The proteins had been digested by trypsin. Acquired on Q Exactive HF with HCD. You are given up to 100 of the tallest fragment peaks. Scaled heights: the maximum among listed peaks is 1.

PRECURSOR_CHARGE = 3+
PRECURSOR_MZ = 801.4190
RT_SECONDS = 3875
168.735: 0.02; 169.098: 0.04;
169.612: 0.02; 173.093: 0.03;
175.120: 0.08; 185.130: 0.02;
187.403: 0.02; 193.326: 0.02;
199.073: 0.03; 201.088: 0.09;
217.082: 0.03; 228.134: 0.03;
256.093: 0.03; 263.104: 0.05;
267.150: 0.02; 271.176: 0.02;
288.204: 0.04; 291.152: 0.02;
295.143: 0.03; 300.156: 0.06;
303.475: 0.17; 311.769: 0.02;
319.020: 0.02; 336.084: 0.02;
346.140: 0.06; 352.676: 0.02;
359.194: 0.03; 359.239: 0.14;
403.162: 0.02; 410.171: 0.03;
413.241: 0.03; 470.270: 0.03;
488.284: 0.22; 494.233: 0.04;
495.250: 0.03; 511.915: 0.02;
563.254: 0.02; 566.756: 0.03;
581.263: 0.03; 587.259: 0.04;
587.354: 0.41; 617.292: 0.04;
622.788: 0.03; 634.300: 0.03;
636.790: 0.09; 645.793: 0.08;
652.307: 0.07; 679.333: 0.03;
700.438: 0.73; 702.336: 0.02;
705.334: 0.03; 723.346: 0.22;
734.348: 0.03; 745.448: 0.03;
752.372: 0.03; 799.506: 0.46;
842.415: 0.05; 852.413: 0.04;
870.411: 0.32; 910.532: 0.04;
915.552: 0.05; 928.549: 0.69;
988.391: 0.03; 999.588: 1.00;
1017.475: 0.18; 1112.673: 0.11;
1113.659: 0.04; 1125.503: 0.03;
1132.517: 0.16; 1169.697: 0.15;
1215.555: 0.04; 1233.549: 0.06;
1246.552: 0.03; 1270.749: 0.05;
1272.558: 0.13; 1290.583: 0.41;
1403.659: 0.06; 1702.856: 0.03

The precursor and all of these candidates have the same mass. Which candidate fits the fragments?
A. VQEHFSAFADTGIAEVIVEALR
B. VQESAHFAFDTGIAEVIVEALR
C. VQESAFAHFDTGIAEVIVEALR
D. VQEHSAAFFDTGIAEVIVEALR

Answer: D, VQEHSAAFFDTGIAEVIVEALR. Matched fragment ions of the b and y series: 23 for A, 24 for B, 23 for C and 27 for D.

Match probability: 99%
Peak annotations: 175.120 -> y1, 288.204 -> y2, 359.239 -> y3, 488.284 -> y4, 587.354 -> y5, 700.438 -> y6, 799.506 -> y7, 928.549 -> y8, 999.588 -> y9, 1112.673 -> y10, 1169.697 -> y11, 1270.749 -> y12, 228.134 -> b2, 494.233 -> b4, 581.263 -> b5, 652.307 -> b6, 723.346 -> b7, 870.411 -> b8, 1017.475 -> b9, 1132.517 -> b10, 566.756 -> b10++, 1233.549 -> b11, 617.292 -> b11++, 1290.583 -> b12, 645.793 -> b12++, 1403.659 -> b13, 702.336 -> b13++, 271.176 -> y2-NH3, 470.270 -> y4-H2O, 910.532 -> y8-H2O, 563.254 -> b5-H2O, 634.300 -> b6-H2O, 705.334 -> b7-H2O, 852.413 -> b8-H2O, 1215.555 -> b11-H2O, 1272.558 -> b12-H2O, 636.790 -> b12-H2O++, 842.415 -> a8, 173.093 -> internal AE-CO, 185.130 -> internal IA, 199.073 -> internal DT-H2O, 201.088 -> internal AE, 217.082 -> internal DT, 263.104 -> internal FD, 267.150 -> internal FF-CO, 295.143 -> internal FF, 300.156 -> internal AEV, 410.171 -> internal FFD, 413.241 -> internal IAEV